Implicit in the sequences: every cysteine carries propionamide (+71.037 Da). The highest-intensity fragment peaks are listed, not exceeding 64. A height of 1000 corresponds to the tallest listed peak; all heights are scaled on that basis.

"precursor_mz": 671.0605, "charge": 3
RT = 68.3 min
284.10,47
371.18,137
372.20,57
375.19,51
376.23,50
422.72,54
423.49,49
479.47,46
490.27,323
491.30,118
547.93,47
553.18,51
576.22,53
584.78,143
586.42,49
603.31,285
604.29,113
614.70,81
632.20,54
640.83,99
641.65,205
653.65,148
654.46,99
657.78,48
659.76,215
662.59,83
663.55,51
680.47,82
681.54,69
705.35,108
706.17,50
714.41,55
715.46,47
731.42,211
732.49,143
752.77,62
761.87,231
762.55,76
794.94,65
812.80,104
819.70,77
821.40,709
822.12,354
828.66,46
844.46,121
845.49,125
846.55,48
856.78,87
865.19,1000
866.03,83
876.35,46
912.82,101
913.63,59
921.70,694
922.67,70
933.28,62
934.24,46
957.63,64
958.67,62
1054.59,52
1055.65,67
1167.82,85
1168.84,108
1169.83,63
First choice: GLLSPLVNLFILQLN[+0.9840]NNK
Reliability: tentative, 40%
Other possibilities: GLLSPLVNLFILQLNN[+0.9840]NK - speculative, 35%; GLLSPLVNLFILQLNNN[+0.9840]K - speculative, 25%
Too few site-determining ions to place the modification firmly.
Protein: Chondroadherin (CHAD, O15335) | Species: Homo sapiens
What each peak is (first sequence): 375.19 y3; 490.27 y4; 603.31 y5; 731.42 y6; 844.46 y7; 422.72 y7^2; 957.63 y8; 479.47 y8^2; 821.40 y14^2; 284.10 b3; 371.18 b4; 680.47 b7; 1054.59 b10; 1167.82 b11; 584.78 b11^2; 640.83 b12^2; 705.35 b13^2; 761.87 b14^2; 933.28 b17^2; 714.41 y6-NH3; 491.30 y4 13C; 604.29 y5 13C

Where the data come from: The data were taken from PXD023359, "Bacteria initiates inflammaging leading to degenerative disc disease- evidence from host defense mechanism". The sample comes from Homo sapiens. Conditions of this sample: clinical group: degenerated disc. Cleavage enzyme: trypsin. Instrument: LTQ Orbitrap Velos; fragmentation: CID. Fragment tolerance: 0.5 m/z.